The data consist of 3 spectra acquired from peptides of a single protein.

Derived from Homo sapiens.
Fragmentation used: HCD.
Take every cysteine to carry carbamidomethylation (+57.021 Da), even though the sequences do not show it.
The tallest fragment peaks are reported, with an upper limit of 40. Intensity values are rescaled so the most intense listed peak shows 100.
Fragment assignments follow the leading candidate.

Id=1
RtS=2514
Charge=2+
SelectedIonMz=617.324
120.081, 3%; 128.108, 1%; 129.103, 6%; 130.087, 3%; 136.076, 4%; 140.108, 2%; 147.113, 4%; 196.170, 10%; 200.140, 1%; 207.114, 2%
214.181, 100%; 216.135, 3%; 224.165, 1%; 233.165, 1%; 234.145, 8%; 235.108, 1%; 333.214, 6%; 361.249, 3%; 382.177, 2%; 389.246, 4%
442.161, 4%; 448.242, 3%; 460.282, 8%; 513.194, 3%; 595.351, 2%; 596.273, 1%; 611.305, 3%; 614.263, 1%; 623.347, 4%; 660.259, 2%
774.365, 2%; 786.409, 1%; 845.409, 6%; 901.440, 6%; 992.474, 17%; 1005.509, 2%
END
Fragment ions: y8 at 992.474, y2 at 234.145, y3 at 333.214, y1-H2O at 129.103, y7 at 845.409, b7 at 901.440, immonium Y at 136.076, y1 at 147.113, int YYD at 442.161, b5 at 623.347, y2-H2O at 216.135, y4 at 448.242, y1-NH3 at 130.087, y5 at 611.305, immonium F at 120.081, y6 at 774.365, int FAY at 382.177, b6 at 786.409
Top hit: KIFAYYDVSK (fairly high)

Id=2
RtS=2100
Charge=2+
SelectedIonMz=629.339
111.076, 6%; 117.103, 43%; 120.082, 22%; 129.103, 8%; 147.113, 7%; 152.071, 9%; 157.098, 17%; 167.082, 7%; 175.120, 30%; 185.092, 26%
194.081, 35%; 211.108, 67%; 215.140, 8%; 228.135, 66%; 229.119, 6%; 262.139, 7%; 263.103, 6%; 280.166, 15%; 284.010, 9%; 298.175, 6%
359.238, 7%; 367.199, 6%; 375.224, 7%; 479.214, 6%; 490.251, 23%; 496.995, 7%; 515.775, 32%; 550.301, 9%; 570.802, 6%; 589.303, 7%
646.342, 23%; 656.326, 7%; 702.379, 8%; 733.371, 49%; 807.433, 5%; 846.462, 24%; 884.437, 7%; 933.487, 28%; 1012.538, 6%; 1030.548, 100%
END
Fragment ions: y10 at 1030.548, b2-NH3 at 211.108, b2 at 228.135, y7 at 733.371, y10 2+ at 515.775, y9 at 933.487, int PS at 185.092, y8 at 846.462, y4 at 490.251, y6 at 646.342, int GV at 157.098, int PSI-H2O at 280.166, y1-H2O at 129.103, y3 at 375.224, y1 at 147.113, int PS-H2O at 167.082, y2 at 262.139, y11-H2O 2+ at 570.802, y10-H2O at 1012.538, int PSI at 298.175, int DL at 229.119
Top hit: VQPSISGVDLDK (high)

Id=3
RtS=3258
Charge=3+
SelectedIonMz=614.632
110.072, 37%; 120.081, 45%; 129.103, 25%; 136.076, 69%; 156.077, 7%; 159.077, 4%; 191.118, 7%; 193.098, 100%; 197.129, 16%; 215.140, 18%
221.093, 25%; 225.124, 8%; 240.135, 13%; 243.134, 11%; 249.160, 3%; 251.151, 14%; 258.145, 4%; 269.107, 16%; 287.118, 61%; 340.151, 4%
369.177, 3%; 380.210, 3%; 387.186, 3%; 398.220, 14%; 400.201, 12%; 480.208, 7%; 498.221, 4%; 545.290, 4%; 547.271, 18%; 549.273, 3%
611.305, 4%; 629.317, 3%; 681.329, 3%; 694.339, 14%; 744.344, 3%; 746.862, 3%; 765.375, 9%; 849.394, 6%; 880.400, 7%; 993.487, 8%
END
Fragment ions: a2 at 193.098, immonium Y at 136.076, y2 at 287.118, immonium F at 120.081, immonium H at 110.072, b2 at 221.093, y4 at 547.271, int IE-CO at 215.140, y2-H2O at 269.107, int LH at 251.151, int FLH at 398.220, y5 at 694.339, int EK-H2O at 240.135, y3 at 400.201, int IE at 243.134, y6 at 765.375, y8 at 993.487, int IE-H2O at 225.124, y7 at 880.400, b7 at 849.394, int EK at 258.145, int FFLH at 545.290, int EEK at 387.186, y11-H2O 2+ at 681.329, int EEK-H2O at 369.177
Top hit: GYIEEKELDAFFLHM (high)

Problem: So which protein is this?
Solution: Secretagogin (SCGN, O76038).

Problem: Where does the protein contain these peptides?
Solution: GYIEEKELDAFFLHM (30-44), KIFAYYDVSK (204-213), VQPSISGVDLDK (233-244).

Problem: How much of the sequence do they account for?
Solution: A total of 37 of 276 residues (13%).